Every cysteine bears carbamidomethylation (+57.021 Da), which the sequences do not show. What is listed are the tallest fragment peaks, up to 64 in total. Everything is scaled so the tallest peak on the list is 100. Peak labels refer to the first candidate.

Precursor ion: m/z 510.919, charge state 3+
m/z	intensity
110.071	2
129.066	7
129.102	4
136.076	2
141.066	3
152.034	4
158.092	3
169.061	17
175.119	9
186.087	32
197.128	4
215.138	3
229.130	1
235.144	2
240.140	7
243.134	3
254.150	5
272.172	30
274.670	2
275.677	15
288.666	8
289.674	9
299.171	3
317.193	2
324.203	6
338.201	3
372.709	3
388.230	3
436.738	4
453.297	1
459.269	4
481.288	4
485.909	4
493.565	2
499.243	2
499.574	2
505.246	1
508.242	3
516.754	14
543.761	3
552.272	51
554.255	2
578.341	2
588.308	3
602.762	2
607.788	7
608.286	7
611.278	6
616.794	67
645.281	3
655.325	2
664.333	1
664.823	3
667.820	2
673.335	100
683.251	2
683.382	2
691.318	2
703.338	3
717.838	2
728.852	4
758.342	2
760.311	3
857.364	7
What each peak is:
ion	m/z
a2	158.092
b2-NH3	169.061
y1	175.119
b2	186.087
int(LE-CO)	215.138
y2-NH3	229.130
int(LE)	243.134
b3	299.171
y3	317.193
y7(2+)	372.709
y4	388.230
y8(2+)	436.738
y5	459.269
prec-NH3(3+)	505.246
y9-NH3(2+)	508.242
y9(2+)	516.754
y10-NH3(2+)	543.761
y10(2+)	552.272
y6	588.308
b11(2+)	607.788
y11-NH3(2+)	608.286
y11(2+)	616.794
y12-H2O(2+)	664.333
y12-NH3(2+)	664.823
y12(2+)	673.335
y13-NH3(2+)	728.852
Plausible peptides:
1) GQLEACQREAAAAR: very strong
Modifications: only the fixed ones; Elemental formula: C60H103N23O22S; Share of listed intensity explained: 67%
Probable co-eluting peptide: VGPRAPPPDEEDPR [z=3] - b3 254.150, y2 272.172, b5 481.288, b6 578.341, y5 645.281, y6 760.311, y7 857.364

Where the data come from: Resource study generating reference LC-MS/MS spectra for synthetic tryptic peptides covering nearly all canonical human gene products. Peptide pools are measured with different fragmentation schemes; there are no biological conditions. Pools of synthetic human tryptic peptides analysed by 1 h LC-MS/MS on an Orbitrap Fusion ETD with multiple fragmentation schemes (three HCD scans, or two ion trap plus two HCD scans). Recorded for this sample: run type: standard. Fragmentation was carried out by HCD. No biological sample was used; the peptides were synthesised.